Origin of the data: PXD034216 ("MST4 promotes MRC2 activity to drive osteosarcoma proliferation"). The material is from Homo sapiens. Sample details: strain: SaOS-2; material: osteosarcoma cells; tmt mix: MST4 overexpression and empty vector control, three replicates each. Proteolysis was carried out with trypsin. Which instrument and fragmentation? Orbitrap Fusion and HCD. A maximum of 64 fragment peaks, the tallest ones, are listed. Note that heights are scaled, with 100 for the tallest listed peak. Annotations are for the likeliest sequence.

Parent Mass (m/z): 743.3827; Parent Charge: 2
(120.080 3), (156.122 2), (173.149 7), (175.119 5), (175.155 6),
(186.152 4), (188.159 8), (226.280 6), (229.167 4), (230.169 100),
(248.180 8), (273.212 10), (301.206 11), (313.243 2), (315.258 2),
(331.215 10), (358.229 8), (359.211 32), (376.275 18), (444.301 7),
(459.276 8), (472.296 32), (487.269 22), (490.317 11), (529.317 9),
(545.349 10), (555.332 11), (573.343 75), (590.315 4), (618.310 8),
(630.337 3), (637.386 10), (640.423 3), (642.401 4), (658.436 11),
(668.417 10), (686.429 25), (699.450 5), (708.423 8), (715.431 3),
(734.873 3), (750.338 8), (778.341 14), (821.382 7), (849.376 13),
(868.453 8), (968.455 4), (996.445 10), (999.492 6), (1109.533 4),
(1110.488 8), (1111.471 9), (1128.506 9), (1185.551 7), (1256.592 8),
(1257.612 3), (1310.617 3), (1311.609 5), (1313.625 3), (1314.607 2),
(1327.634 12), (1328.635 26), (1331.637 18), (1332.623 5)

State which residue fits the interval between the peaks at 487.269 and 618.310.
The gap is 131.041, which matches methionine (M), residue mass 131.040.

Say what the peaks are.
376.275 [y1 +K[TMT6plex]] | 490.317 [y2 +N] | 637.386 [y3 +F] | 708.423 [y4 +A] | 868.453 [y5 +C[Carbamidomethyl]] | 999.492 [y6 +M] | 1185.551 [y8 +GE] | 301.206 [b1 +[TMT6plex]-A] | 358.229 [b2 +G] | 487.269 [b3 +E] | 618.310 [b4 +M] | 778.341 [b5 +C[Carbamidomethyl]] | 849.376 [b6 +A] | 996.445 [b7 +F] | 1110.488 [b8 +N] | 273.212 [a1] | 459.276 [a3] | 590.315 [a4] | 821.382 [a6] | 968.455 [a7] | 734.873 [p-NH3^2] | 120.080 [Imm-F] | 230.169 [tag ion]

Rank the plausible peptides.
  [TMT6plex]-AGEMC[Carbamidomethyl]AFNK[TMT6plex] [99%]

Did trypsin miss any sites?
The peptide contains none.